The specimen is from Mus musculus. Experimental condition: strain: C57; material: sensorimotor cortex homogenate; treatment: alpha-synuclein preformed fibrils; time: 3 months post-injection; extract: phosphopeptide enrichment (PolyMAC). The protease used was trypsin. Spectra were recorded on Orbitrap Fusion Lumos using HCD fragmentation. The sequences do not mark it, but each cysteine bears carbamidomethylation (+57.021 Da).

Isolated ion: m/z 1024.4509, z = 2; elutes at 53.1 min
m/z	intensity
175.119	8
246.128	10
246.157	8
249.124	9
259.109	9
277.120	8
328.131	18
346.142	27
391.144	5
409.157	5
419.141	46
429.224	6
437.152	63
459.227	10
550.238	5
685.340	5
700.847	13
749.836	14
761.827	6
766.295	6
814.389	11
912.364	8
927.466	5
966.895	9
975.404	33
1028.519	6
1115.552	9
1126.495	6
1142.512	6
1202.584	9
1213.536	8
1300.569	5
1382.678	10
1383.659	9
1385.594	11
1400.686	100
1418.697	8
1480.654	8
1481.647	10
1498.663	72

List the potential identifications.
EFCIPTSSTIEQQNS[+79.9663]AR, 99%

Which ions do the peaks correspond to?
* 1400.686 = y13-H3PO4
* 1498.663 = y13
* 437.152 = b3
* 419.141 = b3-H2O
* 749.836 = y13++
* 700.847 = y13-H3PO4++
* 814.389 = y7-H3PO4
* 1481.647 = y13-NH3
* 259.109 = b2-H2O
* 1115.552 = y10-H3PO4
* 1202.584 = y11-H3PO4
* 249.124 = a2
* 1480.654 = y13-H2O
* 277.120 = b2
* 912.364 = y7
* 246.157 = y2
* 1213.536 = y10
* 175.119 = y1
* 1028.519 = y9-H3PO4
* 1126.495 = y9
* 766.295 = y6-NH3
* 429.224 = y4-H3PO4
* 927.466 = y8-H3PO4
* 1300.569 = y11
* 550.238 = b4
* 409.157 = a3
* 685.340 = y6-H3PO4